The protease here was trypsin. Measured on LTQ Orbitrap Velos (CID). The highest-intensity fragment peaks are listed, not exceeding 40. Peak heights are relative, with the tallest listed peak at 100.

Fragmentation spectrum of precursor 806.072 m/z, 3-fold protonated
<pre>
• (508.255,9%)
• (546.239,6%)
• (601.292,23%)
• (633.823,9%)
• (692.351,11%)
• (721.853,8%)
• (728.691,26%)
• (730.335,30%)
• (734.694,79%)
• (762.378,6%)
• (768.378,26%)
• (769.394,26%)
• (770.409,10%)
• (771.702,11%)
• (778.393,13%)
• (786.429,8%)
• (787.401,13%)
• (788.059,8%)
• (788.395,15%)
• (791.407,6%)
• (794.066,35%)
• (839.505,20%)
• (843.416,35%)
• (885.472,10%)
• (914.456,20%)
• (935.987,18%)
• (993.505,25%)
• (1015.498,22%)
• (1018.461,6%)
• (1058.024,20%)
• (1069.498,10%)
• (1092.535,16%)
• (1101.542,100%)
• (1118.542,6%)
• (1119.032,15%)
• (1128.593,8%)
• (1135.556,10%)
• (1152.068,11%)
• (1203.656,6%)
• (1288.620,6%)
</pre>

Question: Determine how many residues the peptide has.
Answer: Number of residues: 22.

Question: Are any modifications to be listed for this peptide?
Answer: Yes, namely deamidation on Q17.

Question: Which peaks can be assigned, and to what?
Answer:
  1101.542 y20^2+
  734.694 y20^3+
  843.416 y7
  730.335 y6
  768.378 y21^3+
  993.505 y18^2+
  601.292 y5
  1015.498 y9
  914.456 y8
  1058.024 y19^2+
  935.987 y17^2+
  1092.535 y20-H2O^2+
  778.393 b15-H2O^2+
  787.401 b15^2+
  1152.068 y21^2+
  692.351 b13-H2O^2+
  1135.556 b21^2+
  885.472 y16^2+
  508.255 y9^2+
  1128.593 y10
  546.239 b5
  1288.620 b12
  1018.461 b9

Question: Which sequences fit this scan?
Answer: LTSEDTEELKAALTALQ[+0.9840]TESHK
Posterior probability: 0.98